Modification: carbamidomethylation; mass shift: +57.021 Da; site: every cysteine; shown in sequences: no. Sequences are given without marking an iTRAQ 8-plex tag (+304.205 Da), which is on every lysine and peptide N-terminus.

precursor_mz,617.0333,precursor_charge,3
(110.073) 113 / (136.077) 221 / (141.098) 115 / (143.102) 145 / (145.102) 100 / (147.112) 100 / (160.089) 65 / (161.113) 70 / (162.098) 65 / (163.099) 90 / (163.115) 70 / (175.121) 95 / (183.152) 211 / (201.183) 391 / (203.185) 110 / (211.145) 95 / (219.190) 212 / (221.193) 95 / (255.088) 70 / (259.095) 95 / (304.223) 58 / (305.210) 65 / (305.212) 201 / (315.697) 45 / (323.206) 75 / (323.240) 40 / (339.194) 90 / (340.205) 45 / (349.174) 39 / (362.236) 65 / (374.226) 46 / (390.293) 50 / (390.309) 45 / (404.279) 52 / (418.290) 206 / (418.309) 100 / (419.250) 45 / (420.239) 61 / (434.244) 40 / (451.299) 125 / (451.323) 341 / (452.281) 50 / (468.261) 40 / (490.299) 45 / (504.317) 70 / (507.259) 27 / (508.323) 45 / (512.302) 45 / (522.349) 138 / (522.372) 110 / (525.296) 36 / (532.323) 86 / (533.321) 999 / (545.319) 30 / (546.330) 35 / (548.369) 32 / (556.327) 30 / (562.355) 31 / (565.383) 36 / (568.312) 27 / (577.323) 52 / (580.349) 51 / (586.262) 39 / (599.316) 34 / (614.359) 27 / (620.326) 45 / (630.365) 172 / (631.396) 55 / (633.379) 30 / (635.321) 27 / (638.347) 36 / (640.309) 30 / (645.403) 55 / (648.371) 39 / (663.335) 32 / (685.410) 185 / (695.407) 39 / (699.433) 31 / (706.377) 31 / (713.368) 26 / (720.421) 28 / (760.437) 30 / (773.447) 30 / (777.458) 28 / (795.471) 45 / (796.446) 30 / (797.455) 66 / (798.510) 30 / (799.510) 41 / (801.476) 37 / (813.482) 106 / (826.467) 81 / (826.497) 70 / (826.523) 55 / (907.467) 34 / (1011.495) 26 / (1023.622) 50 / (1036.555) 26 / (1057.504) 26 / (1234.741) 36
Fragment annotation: 451.323 y1 | 522.349 y2 | 685.410 y3 | 813.482 y4 | 1023.622 y6 | 512.302 y6(2+) | 418.290 b1 | 533.321 b2 | 630.365 b3 | 826.497 b5 | 796.446 y4-17 | 390.309 a1 | 504.317 internal PPVPL | 136.077 Imm-Y | 305.210 cleaved tag
Candidate peptides:
  IDPPVPLQYAK (confidence 0.99)
Calculated mass: 1848.0970 Da | Error: -10.2 ppm | Measured neutral mass: 1848.078 Da

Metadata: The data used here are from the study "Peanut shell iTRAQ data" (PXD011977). Sample species: Arachis hypogaea. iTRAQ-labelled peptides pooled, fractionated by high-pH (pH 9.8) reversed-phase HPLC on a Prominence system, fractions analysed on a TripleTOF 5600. Experimental condition: run type: fraction series; material: shell; extract: high-pH reversed-phase peptide fraction; itraq channels: mixed treatment conditions. The protease used was trypsin. MS/MS acquired on TripleTOF 5600.